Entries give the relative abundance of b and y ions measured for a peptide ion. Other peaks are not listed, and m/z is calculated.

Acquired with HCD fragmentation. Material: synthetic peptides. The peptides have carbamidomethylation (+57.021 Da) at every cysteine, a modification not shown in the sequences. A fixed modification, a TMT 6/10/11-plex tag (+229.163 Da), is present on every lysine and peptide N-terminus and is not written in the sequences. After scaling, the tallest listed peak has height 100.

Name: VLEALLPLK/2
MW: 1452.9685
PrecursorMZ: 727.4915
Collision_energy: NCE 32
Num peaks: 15
329.239 11 b1
376.276 23 y1
442.323 5 b2
489.360 1 y2
571.365 10 b3
586.413 100 y3
642.402 15 b4
699.497 8 y4
755.486 33 b5
812.581 7 y5
868.570 71 b6
883.618 7 y6
965.623 9 b7
1012.660 4 y7
1125.745 7 y8

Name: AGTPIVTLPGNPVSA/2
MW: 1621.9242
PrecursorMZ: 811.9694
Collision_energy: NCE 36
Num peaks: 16
177.087 7 y2
276.155 4 y3
301.207 10 b1
358.229 7 b2
373.208 45 y4
459.276 60 b3
487.251 2 y5
556.329 2 b4
641.325 32 y7
669.413 77 b5
754.409 3 y8
768.482 70 b6
869.529 100 b7
982.613 76 b8
1136.688 4 b10
1250.731 17 b11

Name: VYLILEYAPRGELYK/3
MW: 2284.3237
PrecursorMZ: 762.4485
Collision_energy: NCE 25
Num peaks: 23
329.239 29 b1
376.276 11 y1
492.302 9 b2
539.339 4 y2
546.324 10 y7++
581.843 7 y8++
605.386 10 b3
652.423 12 y3
663.374 100 y9++
724.429 12 b10++
727.896 8 y10++
752.940 10 b11++
784.438 13 y11++
817.461 13 b12++
831.554 7 b5
838.487 10 y5
840.980 17 y12++
897.522 18 y13++
955.535 7 b14++
960.597 44 b6
979.053 48 y14++
1123.660 5 b7
1194.697 8 b8

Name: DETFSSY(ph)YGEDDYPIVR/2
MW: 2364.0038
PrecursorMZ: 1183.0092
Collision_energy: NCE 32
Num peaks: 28
175.119 23 y1
274.187 7 y2
345.197 25 b1
387.271 2 y3
474.240 20 b2
484.324 24 y4
575.287 18 b3
647.388 100 y5
722.356 17 b4
762.414 24 y6
809.388 10 b5
877.441 7 y7
896.420 7 b6
1006.484 2 y8
1063.505 7 y9
1139.450 6 b7
1226.569 6 y10
1302.513 6 b8
1359.534 2 b9
1469.599 2 y11
1488.577 3 b10
1556.630 3 y12
1603.604 6 b11
1643.662 6 y13
1718.631 15 b12
1790.731 3 y14
1881.694 3 b13
1891.779 3 y15

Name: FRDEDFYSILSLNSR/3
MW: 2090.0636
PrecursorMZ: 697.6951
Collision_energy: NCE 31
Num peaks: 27
175.119 7 y1
324.687 17 b3++
376.194 4 y3
389.208 9 b4++
446.722 100 b5++
489.278 9 y4
520.256 15 b6++
576.310 39 y5
601.788 24 b7++
645.304 35 b8++
689.394 46 y6
701.846 26 b9++
758.388 22 b10++
801.904 9 b11++
858.446 4 b12++
889.510 28 y8
892.436 4 b5
915.467 4 b13++
958.983 4 b14++
1039.505 4 b6
1052.573 9 y9
1199.642 37 y10
1202.568 4 b7
1289.600 7 b8
1314.669 4 y11
1402.684 2 b9
1443.711 4 y12

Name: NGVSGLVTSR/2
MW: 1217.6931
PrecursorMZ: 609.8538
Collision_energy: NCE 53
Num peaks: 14
175.119 80 y1
262.151 19 y2
344.213 43 b1
363.199 11 y3
401.235 70 b2
462.267 7 y4
500.303 42 b3
575.351 2 y5
587.335 43 b4
632.373 5 y6
644.357 100 b5
719.405 6 y7
757.441 17 b6
875.495 5 y9

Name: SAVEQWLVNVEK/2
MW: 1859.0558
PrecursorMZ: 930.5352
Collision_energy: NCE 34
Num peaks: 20
317.202 33 b1
376.276 89 y1
388.239 60 b2
487.308 78 b3
505.318 63 y2
604.387 33 y3
616.350 78 b4
718.430 100 y4
744.409 77 b5
817.498 69 y5
1043.572 54 b7
1116.661 32 y7
1142.641 38 b8
1244.720 18 y8
1256.684 14 b9
1355.752 12 b10
1373.763 14 y9
1472.831 4 y10
1484.795 6 b11
1543.868 4 y11

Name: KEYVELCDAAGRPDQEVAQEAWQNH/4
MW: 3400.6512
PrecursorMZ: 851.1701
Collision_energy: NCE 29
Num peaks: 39
156.077 96 y1
270.120 72 y2
358.739 16 b2++
398.178 24 y3
440.271 16 b3++
489.805 24 b4++
554.326 44 b5++
584.258 20 y4
610.868 32 b6++
617.666 24 b12+++
655.295 16 y5
688.359 100 b14+++
690.883 16 b7++
748.397 60 b8++
774.060 24 b16+++
783.916 16 b9++
784.337 4 y6
807.082 44 b17+++
819.434 16 b10++
830.761 48 b18+++
873.448 40 b19+++
912.396 4 y7
916.462 72 b20+++
925.995 8 b12++
940.141 56 b21+++
953.943 16 y17++
983.433 8 y8
1002.167 8 b22+++
1044.854 8 b23+++
1082.501 12 y9
1082.868 16 b24+++
1091.472 8 y19++
1148.014 4 y20++
1160.586 8 b16++
1210.120 8 b17++
1245.639 12 b18++
1339.603 8 y11
1374.189 4 b20++
1409.708 12 b21++

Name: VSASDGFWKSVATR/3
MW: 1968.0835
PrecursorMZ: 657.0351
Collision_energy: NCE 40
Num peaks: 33
175.119 95 y1
276.167 11 y2
329.239 62 b1
347.204 18 y3
416.271 34 b2
445.785 7 y6++
446.272 13 y4
487.308 26 b3
533.304 31 y5
538.824 12 y7++
574.340 18 b4
612.359 5 y8++
640.869 100 y9++
689.367 86 b5
698.383 4 y10++
718.901 21 b9++
741.899 7 y11++
746.388 55 b6
762.417 23 b10++
777.417 7 y12++
811.951 14 b11++
820.933 37 y13++
847.469 11 b12++
890.562 13 y6
893.457 39 b7
897.993 19 b13++
1076.641 10 y7
1079.536 12 b8
1223.710 3 y8
1280.731 12 y9
1395.758 5 y10
1482.790 9 y11
1640.859 11 y13